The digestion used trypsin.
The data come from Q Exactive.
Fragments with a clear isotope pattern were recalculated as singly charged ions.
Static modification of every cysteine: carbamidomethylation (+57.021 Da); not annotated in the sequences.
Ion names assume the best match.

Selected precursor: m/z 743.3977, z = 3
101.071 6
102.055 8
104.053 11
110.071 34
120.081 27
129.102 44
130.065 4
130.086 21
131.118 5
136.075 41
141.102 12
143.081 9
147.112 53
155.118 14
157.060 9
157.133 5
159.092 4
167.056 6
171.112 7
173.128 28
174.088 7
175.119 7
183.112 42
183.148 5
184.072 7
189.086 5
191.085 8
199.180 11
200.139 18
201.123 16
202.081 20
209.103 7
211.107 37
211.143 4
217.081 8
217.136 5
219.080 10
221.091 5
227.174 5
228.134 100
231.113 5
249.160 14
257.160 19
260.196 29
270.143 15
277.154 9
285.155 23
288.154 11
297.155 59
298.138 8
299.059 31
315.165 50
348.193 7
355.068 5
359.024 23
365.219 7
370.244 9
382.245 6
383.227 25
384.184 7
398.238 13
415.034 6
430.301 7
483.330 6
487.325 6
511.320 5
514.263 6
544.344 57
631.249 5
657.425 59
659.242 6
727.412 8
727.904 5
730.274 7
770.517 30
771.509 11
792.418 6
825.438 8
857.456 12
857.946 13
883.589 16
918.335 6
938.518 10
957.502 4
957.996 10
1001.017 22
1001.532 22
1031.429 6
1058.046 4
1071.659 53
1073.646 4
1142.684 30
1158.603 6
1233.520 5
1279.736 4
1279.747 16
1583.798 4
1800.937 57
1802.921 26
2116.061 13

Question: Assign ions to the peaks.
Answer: y1 +K 147.112, y2 +I 260.196, y4 +GL 430.301, y5 +G 487.325, y6 +G 544.344, y7 +L 657.425, y8 +I 770.517, y9 +I 883.589, y11 +GM 1071.659, y12 +A 1142.684, y13 +H 1279.747, y17^2 857.456, y18 +S 1800.937, y19^2 +L 957.502, y20^2 +S 1001.017, y21^2 +N 1058.046, b2 +IN 228.134, b3 +S 315.165, y1-18 129.102, y1-17 130.086, b2-17 211.107, b3-18 297.155, b3-17 298.138, a2 200.139, int(LG) 171.112, int(SL-28) 173.128, int(NS-28) 174.088, int(SL-18) 183.112, int(NS-18) 184.072, int(II-28) 199.180, int(SL) 201.123, int(NS) 202.081, int(HA) 209.103, int(II) 227.174, int(SLS-18) 270.143, int(LGGG) 285.155, int(SLS) 288.154, imm. E 102.055, imm. M 104.053, imm. H 110.071, y19^2+i 957.996

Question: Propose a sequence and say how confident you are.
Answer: INSLSM(ox)EASHAGMIILGGGLIK, 98%

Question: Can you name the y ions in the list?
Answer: y1, y2, y4, y5, y6, y7, y8, y9, y11, y12, y13, y17, y18, y19, y20 and y21.

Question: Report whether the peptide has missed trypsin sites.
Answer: No site was missed.

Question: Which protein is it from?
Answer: Deoxyhypusine synthase (DASC09_044110, A0AAV5QRB1, Saccharomycopsis crataegensis), residues 283 to 304.